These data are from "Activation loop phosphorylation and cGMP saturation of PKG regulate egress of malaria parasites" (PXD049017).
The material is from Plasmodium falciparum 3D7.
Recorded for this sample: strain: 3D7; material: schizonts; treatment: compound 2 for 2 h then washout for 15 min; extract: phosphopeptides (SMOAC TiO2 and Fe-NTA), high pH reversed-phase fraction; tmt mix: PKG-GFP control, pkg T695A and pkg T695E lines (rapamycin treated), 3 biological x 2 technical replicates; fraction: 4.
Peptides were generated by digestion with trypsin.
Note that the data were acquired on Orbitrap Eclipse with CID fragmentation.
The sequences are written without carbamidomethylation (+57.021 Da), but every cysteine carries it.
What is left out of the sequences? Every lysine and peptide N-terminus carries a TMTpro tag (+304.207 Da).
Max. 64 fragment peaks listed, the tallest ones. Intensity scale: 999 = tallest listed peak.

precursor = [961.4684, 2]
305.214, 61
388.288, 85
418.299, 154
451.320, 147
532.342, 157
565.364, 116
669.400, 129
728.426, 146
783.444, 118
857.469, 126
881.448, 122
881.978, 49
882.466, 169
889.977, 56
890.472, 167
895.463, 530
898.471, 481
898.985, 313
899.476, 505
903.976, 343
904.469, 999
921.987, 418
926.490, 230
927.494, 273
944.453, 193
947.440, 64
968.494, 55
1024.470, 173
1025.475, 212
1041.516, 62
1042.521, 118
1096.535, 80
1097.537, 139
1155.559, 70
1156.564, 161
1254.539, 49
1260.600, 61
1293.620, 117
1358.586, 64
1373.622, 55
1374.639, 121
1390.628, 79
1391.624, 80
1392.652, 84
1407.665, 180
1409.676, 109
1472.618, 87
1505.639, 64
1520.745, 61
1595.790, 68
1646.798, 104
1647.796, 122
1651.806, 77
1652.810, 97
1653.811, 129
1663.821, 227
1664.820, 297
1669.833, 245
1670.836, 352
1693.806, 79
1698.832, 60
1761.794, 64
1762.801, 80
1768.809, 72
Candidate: LNHNDS[Phospho]EYNK
Est. probability: 0.99
Monoisotopic mass: 1920.9228 Da | Mass error: -0.3 ppm | Bonds covered: 9 of 9 | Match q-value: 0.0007 | Source protein: Uncharacterized protein (PF3D7_0825000, C0H4X7) | Position in protein: 1484-1493 | Species: Plasmodium falciparum | Order taken from the database: none
Identified fragments: [(451.320, "y1"), (565.364, "y2"), (728.426, "y3"), (857.469, "y4"), (1024.470, "y5"), (418.299, "b1"), (532.342, "b2"), (669.400, "b3"), (783.444, "b4"), (898.471, "b5"), (926.490, "y5-H3PO4"), (1041.516, "y6-H3PO4"), (1155.559, "y7-H3PO4"), (881.448, "b5-NH3"), (1096.535, "b7-H3PO4"), (305.214, "whole tag"), (899.476, "b5 iso1"), (1025.475, "y5 iso1")]